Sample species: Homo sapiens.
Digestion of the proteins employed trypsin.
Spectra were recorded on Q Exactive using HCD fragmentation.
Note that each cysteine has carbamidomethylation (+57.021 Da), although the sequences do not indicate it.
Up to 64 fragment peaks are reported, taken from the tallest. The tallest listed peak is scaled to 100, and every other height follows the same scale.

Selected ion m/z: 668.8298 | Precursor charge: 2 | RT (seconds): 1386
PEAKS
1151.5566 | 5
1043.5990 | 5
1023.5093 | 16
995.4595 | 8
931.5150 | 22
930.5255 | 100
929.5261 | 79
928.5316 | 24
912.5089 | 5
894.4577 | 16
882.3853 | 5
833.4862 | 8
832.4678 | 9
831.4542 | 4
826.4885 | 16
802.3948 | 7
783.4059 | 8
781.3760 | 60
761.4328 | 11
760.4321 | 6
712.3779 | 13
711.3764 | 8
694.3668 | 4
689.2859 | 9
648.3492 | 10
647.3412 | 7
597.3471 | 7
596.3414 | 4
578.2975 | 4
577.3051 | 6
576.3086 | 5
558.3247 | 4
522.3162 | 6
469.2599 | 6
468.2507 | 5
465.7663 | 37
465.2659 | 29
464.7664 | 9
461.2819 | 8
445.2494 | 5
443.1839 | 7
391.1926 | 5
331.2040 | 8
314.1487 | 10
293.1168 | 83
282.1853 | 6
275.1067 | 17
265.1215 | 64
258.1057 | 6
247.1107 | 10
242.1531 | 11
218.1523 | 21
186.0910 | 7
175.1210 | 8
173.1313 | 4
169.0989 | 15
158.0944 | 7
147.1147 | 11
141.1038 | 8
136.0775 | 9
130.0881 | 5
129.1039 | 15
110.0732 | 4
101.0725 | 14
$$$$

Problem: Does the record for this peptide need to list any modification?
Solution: No, none to report.

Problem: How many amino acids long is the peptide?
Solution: Its length is 11 residues.

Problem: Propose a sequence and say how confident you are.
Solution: {"NAQELPSMYQR": 0.99}

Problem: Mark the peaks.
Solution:
y1 175.12
y6 781.38
y6²⁺ 391.19
y7 894.46
y8 1023.51
y9 1151.56
b2 186.09
b3 314.15
b4 443.18
a2 158.09
Imm-Q 101.07
Imm-Y 136.08

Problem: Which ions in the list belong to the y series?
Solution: y1, y6, y7, y8 and y9.

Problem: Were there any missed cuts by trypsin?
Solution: Count: 0.

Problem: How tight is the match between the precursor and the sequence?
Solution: We calculate m/z 668.8193, so the error is +15.6 ppm.